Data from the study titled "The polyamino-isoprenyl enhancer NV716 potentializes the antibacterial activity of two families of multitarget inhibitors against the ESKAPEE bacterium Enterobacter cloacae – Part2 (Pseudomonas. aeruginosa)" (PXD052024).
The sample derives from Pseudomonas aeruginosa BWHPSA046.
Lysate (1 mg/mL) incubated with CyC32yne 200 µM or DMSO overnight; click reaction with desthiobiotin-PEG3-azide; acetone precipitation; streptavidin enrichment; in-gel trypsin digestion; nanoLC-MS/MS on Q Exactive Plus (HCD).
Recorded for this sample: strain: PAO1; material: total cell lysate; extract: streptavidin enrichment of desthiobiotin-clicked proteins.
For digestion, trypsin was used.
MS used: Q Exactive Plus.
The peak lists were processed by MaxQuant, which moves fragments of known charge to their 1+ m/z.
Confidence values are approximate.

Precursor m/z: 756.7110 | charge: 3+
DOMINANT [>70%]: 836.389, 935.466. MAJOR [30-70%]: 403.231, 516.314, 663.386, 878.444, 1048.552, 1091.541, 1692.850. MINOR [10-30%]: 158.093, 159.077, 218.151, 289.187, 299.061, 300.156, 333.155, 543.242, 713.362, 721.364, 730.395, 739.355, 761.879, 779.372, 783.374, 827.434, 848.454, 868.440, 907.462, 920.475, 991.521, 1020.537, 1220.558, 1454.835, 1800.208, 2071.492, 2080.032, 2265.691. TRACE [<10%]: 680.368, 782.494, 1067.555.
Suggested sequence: LGEH[Carbamidomethyl]NIDVLEGNEQFINAAK - favoured
Measured neutral mass: 2267.111 Da
What each peak is: 218.151 = y2 +AK, 289.187 = y3 +A, 403.231 = y4 +N, 516.314 = y5 +I, 663.386 = y6 +F, 920.475 = y8 +EQ, 1091.541 = y10 +GN, 300.156 = b3 +LGE, 721.364 = b6 +H[Carbamidomethyl]NI, 836.389 = b7 +D, 935.466 = b8 +V, 1048.552 = b9 +L, 739.355 = b13++, 2080.032 = y18-H2O, 907.462 = a8